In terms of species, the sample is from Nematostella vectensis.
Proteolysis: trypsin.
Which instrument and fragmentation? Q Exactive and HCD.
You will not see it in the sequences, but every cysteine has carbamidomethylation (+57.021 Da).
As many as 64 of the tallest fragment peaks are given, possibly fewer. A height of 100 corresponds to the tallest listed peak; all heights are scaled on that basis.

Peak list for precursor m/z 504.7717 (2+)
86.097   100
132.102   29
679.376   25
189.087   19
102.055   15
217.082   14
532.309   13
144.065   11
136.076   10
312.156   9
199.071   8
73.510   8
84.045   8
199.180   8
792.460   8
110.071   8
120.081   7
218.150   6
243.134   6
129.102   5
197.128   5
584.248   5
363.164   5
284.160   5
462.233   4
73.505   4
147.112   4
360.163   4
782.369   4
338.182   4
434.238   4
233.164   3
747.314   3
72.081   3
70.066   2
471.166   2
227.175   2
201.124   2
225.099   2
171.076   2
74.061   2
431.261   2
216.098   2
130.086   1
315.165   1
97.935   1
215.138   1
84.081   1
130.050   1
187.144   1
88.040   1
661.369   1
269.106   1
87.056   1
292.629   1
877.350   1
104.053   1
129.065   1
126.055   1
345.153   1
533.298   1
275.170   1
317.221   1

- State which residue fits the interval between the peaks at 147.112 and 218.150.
  The spacing comes out at 71.038. That corresponds to alanine (A), residue mass 71.037.

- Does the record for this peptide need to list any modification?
  No reportable modification.

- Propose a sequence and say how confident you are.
  DTIFTNVAK - high, 99%

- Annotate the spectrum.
  72.081,imm. V
74.061,imm. T
84.081,imm. K-NH3
86.097,imm. L/I
87.056,imm. N
88.040,a1
120.081,imm. F
129.102,y1-H2O
130.086,y1-NH3
147.112,y1
187.144,int TI-CO
189.087,a2
197.128,int TI-H2O
199.071,b2-H2O
201.124,y2-NH3
215.138,int TI
216.098,int TN
217.082,b2
218.150,y2
312.156,b3-H2O
315.165,int TNV
317.221,y3
345.153,int FTN-H2O
363.164,int FTN
431.261,y4
462.233,int FTNV
532.309,y5
661.369,y6-H2O
679.376,y6
792.460,y7

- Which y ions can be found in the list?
  y1, y2, y3, y4, y5, y6 and y7.

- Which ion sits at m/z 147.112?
  The peak at m/z 147.112 is the ion y1, which here means the last residue (K), charge 1+.